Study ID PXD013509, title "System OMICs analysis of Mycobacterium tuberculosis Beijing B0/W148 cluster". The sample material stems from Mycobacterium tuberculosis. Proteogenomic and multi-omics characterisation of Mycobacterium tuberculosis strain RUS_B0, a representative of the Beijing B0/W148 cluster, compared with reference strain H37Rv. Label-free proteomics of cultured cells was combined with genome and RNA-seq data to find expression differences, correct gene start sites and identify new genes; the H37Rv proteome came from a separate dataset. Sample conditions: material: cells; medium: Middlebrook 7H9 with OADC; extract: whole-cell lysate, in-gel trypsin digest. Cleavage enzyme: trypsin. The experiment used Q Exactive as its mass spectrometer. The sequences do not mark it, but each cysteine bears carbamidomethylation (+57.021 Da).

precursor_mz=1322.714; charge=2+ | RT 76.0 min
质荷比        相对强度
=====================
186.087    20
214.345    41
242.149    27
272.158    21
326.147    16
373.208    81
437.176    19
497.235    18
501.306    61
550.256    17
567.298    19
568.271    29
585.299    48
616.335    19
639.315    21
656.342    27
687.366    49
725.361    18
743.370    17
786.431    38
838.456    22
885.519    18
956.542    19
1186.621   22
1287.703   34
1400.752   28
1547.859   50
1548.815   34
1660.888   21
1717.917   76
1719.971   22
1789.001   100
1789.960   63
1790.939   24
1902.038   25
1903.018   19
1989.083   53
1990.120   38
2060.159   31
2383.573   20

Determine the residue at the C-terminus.
K (lysine).

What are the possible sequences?
SALQNAASIAGLFLTTEAVVADKPEK
Confidence: very strong, 99%

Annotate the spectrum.
373.21 [y3] | 501.31 [y4] | 616.34 [y5] | 687.37 [y6] | 786.43 [y7] | 885.52 [y8] | 956.54 [y9] | 1186.62 [y11] | 1287.70 [y12] | 1400.75 [y13] | 1547.86 [y14] | 1660.89 [y15] | 1717.92 [y16] | 1789.00 [y17] | 1902.04 [y18] | 1989.08 [y19] | 2060.16 [y20] | 272.16 [b3] | 585.30 [b6] | 656.34 [b7] | 743.37 [b8] | 497.24 [b5-NH3] | 567.30 [b6-H2O] | 568.27 [b6-NH3] | 639.32 [b7-NH3] | 725.36 [b8-H2O] | 838.46 [b9-H2O] | 186.09 [NA internal] | 242.15 [LQ internal]

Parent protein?
Chaperonin GroEL 2 (groEL2, P9WPE7), residues 499 to 524.